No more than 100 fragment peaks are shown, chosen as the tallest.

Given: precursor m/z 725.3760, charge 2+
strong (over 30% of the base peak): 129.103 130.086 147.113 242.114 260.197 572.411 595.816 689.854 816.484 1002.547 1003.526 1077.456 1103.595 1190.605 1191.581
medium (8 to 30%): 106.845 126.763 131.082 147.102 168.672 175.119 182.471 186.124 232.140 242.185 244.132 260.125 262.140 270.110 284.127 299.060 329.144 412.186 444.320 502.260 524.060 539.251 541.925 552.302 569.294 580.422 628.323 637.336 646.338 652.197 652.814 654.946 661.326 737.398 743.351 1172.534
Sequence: ASTSTGEEDKAIIK 99%
Chemical formula: C60H104N16O25 | Matched intensity: 61% | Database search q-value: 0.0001 | Neutral mass: 1448.737 Da
What each peak is: y1 147.11, y2 260.20, y4 444.32, y5 572.41, y7 816.48, y9 1002.55, y10 1103.60, y10(2+) 552.30, y11(2+) 595.82, y12(2+) 646.34, y13(2+) 689.85, b3 260.13, b11 1077.46, y1-H2O 129.10, y1-NH3 130.09, y2-H2O 242.19, y12-H2O(2+) 637.34, b3-H2O 242.11, b4-H2O 329.14, b12-H2O 1172.53, a2 131.08

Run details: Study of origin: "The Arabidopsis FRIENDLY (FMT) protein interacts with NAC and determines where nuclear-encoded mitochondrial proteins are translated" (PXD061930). Species: Arabidopsis thaliana. The sample: material: seedlings; time: 8 days growth, 6 h biotin labelling; medium: liquid medium; extract: streptavidin-purified biotinylated proteins, on-bead trypsin digest. Enzyme: trypsin. Spectra were acquired on Q Exactive Plus.